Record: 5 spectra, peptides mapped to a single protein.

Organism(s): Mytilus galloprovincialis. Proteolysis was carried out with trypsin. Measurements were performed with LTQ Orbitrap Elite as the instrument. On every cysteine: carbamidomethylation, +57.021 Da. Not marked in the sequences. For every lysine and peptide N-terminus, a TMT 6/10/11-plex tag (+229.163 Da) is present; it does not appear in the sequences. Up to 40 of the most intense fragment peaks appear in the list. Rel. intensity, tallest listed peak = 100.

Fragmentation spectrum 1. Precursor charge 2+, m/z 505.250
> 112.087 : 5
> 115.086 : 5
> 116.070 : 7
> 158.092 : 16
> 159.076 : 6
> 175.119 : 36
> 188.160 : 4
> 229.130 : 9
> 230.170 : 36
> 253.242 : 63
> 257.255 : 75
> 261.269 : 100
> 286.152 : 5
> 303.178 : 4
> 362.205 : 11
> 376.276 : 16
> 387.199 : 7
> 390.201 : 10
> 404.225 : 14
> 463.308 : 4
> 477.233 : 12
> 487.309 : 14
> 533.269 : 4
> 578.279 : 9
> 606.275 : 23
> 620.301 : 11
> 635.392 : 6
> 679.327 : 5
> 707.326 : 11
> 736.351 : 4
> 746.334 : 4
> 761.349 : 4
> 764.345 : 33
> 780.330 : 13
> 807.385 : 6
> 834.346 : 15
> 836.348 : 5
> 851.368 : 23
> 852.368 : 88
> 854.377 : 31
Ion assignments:
* 175.119 = y1
* 230.170 = cleaved tag
* 764.345 = b5
* 606.275 = b3
* 158.092 = y1-17
* 404.225 = y4
* 477.233 = b2
* 707.326 = b4
* 620.301 = y6
* 362.205 = a1
* 390.201 = b1
* 578.279 = a3
* 229.130 = y2-17
* 387.199 = y4-17
* 112.087 = imm. R-17
* 679.327 = a4
* 286.152 = y3-17
* 533.269 = y5
* 736.351 = a5
* 303.178 = y3
* 746.334 = b5-18
Candidates, best first:
#1 CSETGAR - 0.99

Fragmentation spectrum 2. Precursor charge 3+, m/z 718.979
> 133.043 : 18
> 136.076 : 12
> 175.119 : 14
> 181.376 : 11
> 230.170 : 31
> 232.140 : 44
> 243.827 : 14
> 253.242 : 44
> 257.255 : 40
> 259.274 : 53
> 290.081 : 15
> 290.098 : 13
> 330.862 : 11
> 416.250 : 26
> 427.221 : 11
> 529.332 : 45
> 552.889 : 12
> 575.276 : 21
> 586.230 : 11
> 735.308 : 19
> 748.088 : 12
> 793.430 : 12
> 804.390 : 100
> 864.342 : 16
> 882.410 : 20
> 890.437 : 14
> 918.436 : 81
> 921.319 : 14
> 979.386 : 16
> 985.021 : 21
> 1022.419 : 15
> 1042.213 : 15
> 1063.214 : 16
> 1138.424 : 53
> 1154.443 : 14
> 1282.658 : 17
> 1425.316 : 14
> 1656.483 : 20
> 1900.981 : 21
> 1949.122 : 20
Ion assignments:
* 804.390 = b4
* 918.436 = b5
* 1138.424 = y9
* 529.332 = b2
* 232.140 = y2
* 230.170 = cleaved tag
* 416.250 = b1
* 575.276 = y5
* 735.308 = y6
* 133.043 = imm. C(cam)
* 864.342 = y7
* 290.081 = int(EC)
* 890.437 = a5
* 175.119 = y1
Candidates, best first:
#1 WICDNVCNECEVDGR - 0.99

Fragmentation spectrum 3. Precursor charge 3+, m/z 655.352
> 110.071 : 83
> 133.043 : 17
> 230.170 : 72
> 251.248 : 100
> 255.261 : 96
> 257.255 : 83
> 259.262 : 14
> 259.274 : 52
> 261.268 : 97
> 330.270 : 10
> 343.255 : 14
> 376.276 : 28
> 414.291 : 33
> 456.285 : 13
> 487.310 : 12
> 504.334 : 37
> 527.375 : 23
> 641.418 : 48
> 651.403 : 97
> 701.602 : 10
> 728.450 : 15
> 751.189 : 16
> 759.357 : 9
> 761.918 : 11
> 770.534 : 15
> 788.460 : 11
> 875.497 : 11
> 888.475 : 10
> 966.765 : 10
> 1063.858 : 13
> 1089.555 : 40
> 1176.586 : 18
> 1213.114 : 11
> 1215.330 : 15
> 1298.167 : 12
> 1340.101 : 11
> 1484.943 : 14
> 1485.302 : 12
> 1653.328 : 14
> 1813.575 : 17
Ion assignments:
* 651.403 = y3
* 110.071 = imm. H
* 230.170 = cleaved tag
* 641.418 = b4
* 1089.555 = b8
* 504.334 = y2
* 414.291 = b2
* 376.276 = y1
* 527.375 = b3
* 1176.586 = b9
* 133.043 = imm. C(cam)
* 728.450 = b5
* 343.255 = b1
* 487.310 = y2-17
* 788.460 = y4
* 875.497 = y5
* 888.475 = b6
Candidates, best first:
#1 LAINSCSNSHFQK - 0.99

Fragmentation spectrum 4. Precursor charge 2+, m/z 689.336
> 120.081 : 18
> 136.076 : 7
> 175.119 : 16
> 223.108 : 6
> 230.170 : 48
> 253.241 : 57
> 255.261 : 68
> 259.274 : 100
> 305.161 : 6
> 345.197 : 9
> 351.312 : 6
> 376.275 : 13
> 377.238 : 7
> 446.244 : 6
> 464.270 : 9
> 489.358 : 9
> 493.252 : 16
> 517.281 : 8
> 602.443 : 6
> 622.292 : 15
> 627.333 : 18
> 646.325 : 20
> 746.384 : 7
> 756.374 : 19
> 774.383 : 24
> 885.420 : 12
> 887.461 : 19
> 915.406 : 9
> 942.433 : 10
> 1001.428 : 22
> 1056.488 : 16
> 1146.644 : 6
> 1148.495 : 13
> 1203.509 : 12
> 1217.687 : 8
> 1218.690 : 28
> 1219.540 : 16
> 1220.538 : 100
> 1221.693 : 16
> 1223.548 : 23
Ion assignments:
* 230.170 = cleaved tag
* 1001.428 = y8
* 756.374 = b4
* 120.081 = imm. F
* 627.333 = b3
* 1056.488 = b7
* 493.252 = y4
* 175.119 = y1
* 622.292 = y5
* 885.420 = b5
* 942.433 = b6
* 464.270 = b2
* 377.238 = b1
* 136.076 = imm. Y
* 305.161 = y2-17
Candidates, best first:
#1 FSYEEGNFR - 0.99
Probably mixed in: DTAEQLLK, charge 2, m/z 688.41; its peaks: y1 376.275, b2 446.244, y2 489.358, b3 517.281, y3 602.443, b4 646.325, b5 774.383, b6 887.461

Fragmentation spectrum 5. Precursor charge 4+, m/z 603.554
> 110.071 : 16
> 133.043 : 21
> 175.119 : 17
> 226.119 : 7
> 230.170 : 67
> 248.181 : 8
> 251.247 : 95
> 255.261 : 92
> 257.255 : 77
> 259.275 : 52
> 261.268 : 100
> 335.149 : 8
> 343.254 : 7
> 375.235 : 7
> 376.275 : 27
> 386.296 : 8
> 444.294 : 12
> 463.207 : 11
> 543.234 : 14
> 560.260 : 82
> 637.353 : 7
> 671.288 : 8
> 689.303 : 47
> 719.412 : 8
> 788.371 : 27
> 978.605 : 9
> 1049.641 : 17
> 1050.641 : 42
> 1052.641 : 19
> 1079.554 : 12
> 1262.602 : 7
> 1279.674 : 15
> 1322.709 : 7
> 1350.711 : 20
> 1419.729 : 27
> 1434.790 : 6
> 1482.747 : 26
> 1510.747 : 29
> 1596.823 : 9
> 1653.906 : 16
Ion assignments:
* 560.260 = y4
* 230.170 = cleaved tag
* 689.303 = y5
* 1510.747 = b11
* 788.371 = y6
* 1482.747 = a11
* 133.043 = imm. C(cam)
* 1350.711 = b10
* 175.119 = y1
* 110.071 = imm. H
* 1279.674 = b9
* 543.234 = y4-17
* 1079.554 = b7
* 463.207 = y3
* 335.149 = y2
* 386.296 = a2
* 671.288 = y5-18
* 1322.709 = a10
Candidates, best first:
#1 AICRPHDLSACLVEPQCR - 0.98

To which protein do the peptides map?
Uncharacterized protein (MGAL_10B054671, A0A8B6E647).